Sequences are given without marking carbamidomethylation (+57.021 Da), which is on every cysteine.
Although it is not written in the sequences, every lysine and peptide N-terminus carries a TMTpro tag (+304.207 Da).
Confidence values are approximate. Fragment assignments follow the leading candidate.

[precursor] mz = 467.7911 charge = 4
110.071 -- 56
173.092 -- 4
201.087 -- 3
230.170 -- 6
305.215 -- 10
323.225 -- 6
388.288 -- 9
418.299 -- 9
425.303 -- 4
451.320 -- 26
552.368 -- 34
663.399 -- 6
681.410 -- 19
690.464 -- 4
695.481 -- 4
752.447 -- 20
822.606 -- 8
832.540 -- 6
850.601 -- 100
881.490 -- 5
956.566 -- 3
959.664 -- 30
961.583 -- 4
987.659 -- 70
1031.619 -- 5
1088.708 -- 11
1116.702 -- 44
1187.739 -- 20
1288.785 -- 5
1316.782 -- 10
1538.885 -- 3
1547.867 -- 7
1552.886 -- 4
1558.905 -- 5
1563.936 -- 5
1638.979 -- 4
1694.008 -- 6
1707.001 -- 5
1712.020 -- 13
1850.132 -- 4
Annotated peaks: imm(H) at 110.071 | internal EA-CO at 173.092 | internal EA at 201.087 | whole tag at 305.215 | b1 at 418.299 | y1 at 451.320 | y2 at 552.368 | y3-H2O at 663.399 | y3 at 681.410 | y4 at 752.447 | a2 at 822.606 | b2 at 850.601 | y5 at 881.490 | a3 at 959.664 | b3 at 987.659 | a4 at 1088.708 | b4 at 1116.702 | b5 at 1187.739 | a6 at 1288.785 | b6 at 1316.782
Match: LKHEAETK
Certainty: secure
Chemical formula: C65[13C]21H145N15[15N]6O23
Precursor error: +0.2 ppm
Matched intensity: 82%
Backbone bonds with an ion: 7 of 7
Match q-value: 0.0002
Order taken from the database: none

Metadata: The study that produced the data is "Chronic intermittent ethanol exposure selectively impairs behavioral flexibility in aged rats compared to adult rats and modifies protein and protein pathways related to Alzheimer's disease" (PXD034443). Source organism: Rattus norvegicus. Experimental condition: material: hippocampus; time: young adult (8 weeks old at start); tmt mix: ethanol gavage and water gavage rats; fraction: 9. Cleavage enzyme: trypsin. Instrument of acquisition: Q Exactive HF.